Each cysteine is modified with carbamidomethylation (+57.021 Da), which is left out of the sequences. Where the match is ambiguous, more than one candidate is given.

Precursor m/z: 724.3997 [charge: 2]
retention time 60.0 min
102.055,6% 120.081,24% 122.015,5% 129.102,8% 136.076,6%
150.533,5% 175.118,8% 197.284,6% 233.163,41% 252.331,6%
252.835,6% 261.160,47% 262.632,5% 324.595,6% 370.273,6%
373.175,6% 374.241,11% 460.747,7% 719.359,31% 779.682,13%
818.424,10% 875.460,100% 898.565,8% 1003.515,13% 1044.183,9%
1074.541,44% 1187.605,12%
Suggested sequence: FLIAQGVSELNTR
Assignment confidence: almost certain, 99%
Mass error: +1.2 ppm
Explained intensity: 76%
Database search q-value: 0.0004
Protein: Dipeptidyl peptidase 3 (GSPATT00021484001, A0DXU3)
Position in protein: 181-193
Measured neutral mass: 1446.785 Da
Fragment annotation:
mz,ion
875.46,y8
261.16,b2
1074.54,y10
233.16,a2
719.36,y6
120.08,Imm-F
1003.52,y9
374.24,b3
818.42,y7
175.12,y1
102.06,Imm-E
373.18,y3-NH3

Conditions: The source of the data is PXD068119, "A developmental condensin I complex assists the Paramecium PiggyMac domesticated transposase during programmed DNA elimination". The analysed material came from Paramecium tetraurelia. Protease for the digest: trypsin. Spectra from timsTOF Pro 2.